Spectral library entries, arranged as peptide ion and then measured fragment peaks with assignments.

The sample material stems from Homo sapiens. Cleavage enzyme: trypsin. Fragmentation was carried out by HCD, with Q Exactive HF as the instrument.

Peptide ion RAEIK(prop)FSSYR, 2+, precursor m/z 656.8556
  (648.342,100) (parent-NH3++)
  (175.120,53) (y1)
  (140.107,51)
  (136.076,27) (imm(Y))
  (647.852,18) (parent-H2O++)
  (1156.599,17) (y9)
  (956.520,14) (y7)
  (321.158,13) (y2-NH3)
  (120.081,12) (imm(F))
  (129.103,12)
  (357.189,11) (b3)
  (157.110,11) (y1-H2O)
  (1110.610,10)
  (1138.601,9) (b9)
  (158.093,9) (y1-NH3)
  (641.848,9)
  (801.462,9) (b6)
  (185.166,9)
  (635.840,9)
  (303.236,9)
  (975.534,9) (b8)
  (654.393,8) (b5)
  (776.390,8)
  (889.484,7)
  (110.072,7)
  (888.490,7) (b7)
  (958.538,7)
  (115.087,7)
  (1085.565,7) (y8)
  (164.205,7)
  (1253.661,6)
  (112.087,6) (imm(R-NH3))
  (843.434,6) (y6)
  (157.133,6)
  (627.337,6)
  (659.318,6) (y5)
  (289.164,6)
  (356.194,6)
  (900.495,6)
  (164.331,5)
  (855.472,5)
  (723.428,5)
  (216.549,5)
  (1112.644,5)
  (530.303,5)
  (639.337,5)
  (660.311,5)
  (562.293,5)
  (886.467,5)
  (164.222,5)
  (202.120,4)
  (338.183,4) (y2)
  (288.204,4)
  (991.523,4)
  (240.097,4)
  (251.103,4) (internal SY)
  (822.410,4)
  (525.782,4)
  (164.347,4)
  (1114.562,4)
  (169.098,4)
  (408.189,4) (y3-NH3)
  (487.303,4)
  (852.466,4)
Estimated confidence: good

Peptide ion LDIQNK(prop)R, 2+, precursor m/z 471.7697
  (86.097,100) (imm(L/I))
  (714.426,52) (y5)
  (747.452,42)
  (200.140,41)
  (601.342,38) (y4)
  (70.066,34)
  (829.453,20) (y6)
  (422.756,20)
  (314.160,20)
  (229.118,18) (b2)
  (374.229,18)
  (169.134,17)
  (615.357,17)
  (201.124,15) (a2)
  (228.134,15)
  (175.119,14) (y1)
  (650.398,13)
  (197.129,13)
  (325.702,13)
  (72.082,13)
  (184.170,10)
  (183.113,10)
  (140.108,8)
  (487.298,8)
  (584.316,7) (y4-NH3)
  (357.717,6) (y5++)
  (553.343,6)
  (126.055,5)
  (359.239,5) (y2)
  (88.040,5) (imm(D))
  (277.178,5)
  (84.081,5)
  (157.134,4)
  (98.060,4)
  (242.151,4) (internal IQ)
  (195.113,4)
  (340.198,4)
  (284.197,4)
  (416.263,4)
  (299.174,4) (internal NK(prop))
  (716.422,4)
  (327.204,4)
  (303.245,3)
  (101.072,3) (imm(Q))
  (155.119,3)
  (837.495,3)
  (672.382,3)
  (217.321,2)
  (812.430,2) (y6-NH3)
  (342.209,2)
  (171.112,2)
  (196.134,2)
  (583.332,2) (y4-H2O)
  (598.331,2)
  (143.118,2)
  (86.091,2)
  (301.175,2) (y4++)
  (292.171,2)
  (79.378,2)
  (131.118,2)
  (543.358,2)
  (256.203,2)
  (714.280,2)
  (771.442,2)
Estimated confidence: good

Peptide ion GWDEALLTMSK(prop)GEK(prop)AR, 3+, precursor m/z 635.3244
  (616.342,100) (y5)
  (887.497,61) (y7)
  (1119.584,36) (y9)
  (140.107,35)
  (216.114,34) (a2)
  (316.114,31) (internal DEA)
  (244.109,30) (b2)
  (1018.534,28) (y8)
  (800.464,26) (y6)
  (132.081,23)
  (245.077,17) (internal DE)
  (187.087,15)
  (430.278,15) (y3)
  (175.119,14) (y1)
  (1232.668,12) (y10)
  (559.322,12) (y4)
  (429.197,10) (internal DEAL)
  (359.136,10) (b3)
  (246.156,10) (y2)
  (159.092,9) (imm(W))
  (400.736,8) (y6++)
  (444.251,8) (y7++)
  (205.101,7) (internal TM-CO)
  (672.299,6) (b6)
  (157.097,6)
  (509.772,6) (y8++)
  (157.134,6) (internal AL-CO)
  (272.159,5) (internal SK(prop))
  (199.180,5) (internal LL-CO)
  (869.478,5) (y7-H2O)
  (314.171,5) (internal EK(prop))
  (559.217,5) (b5)
  (560.310,5)
  (201.087,5) (internal EA)
  (215.140,5) (internal LT)
  (371.192,5) (internal K(prop)GE)
  (185.129,5) (internal AL)
  (627.281,4)
  (187.144,4) (internal LT-CO)
  (298.213,4) (internal ALL)
  (227.176,4) (internal LL)
  (254.150,4) (internal SK(prop)-H2O)
  (199.087,4)
  (644.305,4) (a6)
  (1101.574,4) (y9-H2O)
  (599.317,4) (y5-NH3)
  (542.285,4)
  (886.428,4) (b8)
  (1214.654,4) (y10-H2O)
  (233.096,4) (internal TM)
  (551.291,4) (y9-H2O++)
  (242.078,3)
  (217.082,3) (internal DE-CO)
  (226.156,3)
  (328.223,3) (internal LLT)
  (607.836,3) (y10-H2O++)
  (598.329,3) (y5-H2O)
  (197.129,3) (internal LT-H2O)
  (457.174,3)
  (413.250,3) (y3-NH3)
  (486.227,3)
  (643.329,3)
  (302.114,3) (internal WD)
  (578.275,3)
Estimated confidence: good